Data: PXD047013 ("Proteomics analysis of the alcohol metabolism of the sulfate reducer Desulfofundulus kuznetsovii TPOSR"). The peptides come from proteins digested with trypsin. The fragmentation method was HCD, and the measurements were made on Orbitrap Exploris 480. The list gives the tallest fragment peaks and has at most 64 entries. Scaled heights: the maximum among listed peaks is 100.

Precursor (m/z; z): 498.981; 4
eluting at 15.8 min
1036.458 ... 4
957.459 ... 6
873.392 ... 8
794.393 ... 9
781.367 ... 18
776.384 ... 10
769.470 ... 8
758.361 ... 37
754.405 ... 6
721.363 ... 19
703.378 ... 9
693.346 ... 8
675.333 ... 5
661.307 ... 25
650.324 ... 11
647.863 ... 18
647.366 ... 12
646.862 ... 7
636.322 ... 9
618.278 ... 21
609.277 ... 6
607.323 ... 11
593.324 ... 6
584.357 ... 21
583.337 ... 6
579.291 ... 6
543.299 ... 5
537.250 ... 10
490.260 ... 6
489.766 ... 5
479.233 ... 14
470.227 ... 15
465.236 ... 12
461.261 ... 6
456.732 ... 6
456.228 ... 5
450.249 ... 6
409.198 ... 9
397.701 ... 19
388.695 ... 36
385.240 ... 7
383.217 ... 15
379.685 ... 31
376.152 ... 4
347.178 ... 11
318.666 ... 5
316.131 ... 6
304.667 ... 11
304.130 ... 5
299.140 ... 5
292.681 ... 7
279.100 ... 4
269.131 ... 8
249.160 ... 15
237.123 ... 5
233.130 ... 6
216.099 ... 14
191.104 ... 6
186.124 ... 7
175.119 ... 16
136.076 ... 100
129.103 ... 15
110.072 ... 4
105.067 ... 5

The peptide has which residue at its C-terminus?
That is arginine (R).

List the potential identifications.
RDHAGVGTYYDPYDAHR
Assignment confidence: 0.99
Lower-ranked matches: n/a

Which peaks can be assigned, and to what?
m/z 175.119: y1
m/z 383.217: y3
m/z 661.307: y5
m/z 758.361: y6
m/z 379.685: y6²⁺
m/z 873.392: y7
m/z 1036.458: y8
m/z 409.198: b3
m/z 537.250: b5
m/z 269.131: b5²⁺
m/z 636.322: b6
m/z 318.666: b6²⁺
m/z 693.346: b7
m/z 347.178: b7²⁺
m/z 794.393: b8
m/z 397.701: b8²⁺
m/z 957.459: b9
m/z 479.233: b9²⁺
m/z 618.278: b11²⁺
m/z 675.333: b7-H2O
m/z 776.384: b8-H2O
m/z 388.695: b8-H2O²⁺
m/z 470.227: b9-H2O²⁺
m/z 609.277: b11-H2O²⁺
m/z 279.100: internal-YD
m/z 376.152: internal-YDP
m/z 110.072: H immonium
m/z 136.076: Y immonium

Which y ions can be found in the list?
y1, y3, y5, y6, y7 and y8.

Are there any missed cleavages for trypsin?
Yes; the enzyme missed 1, after R1.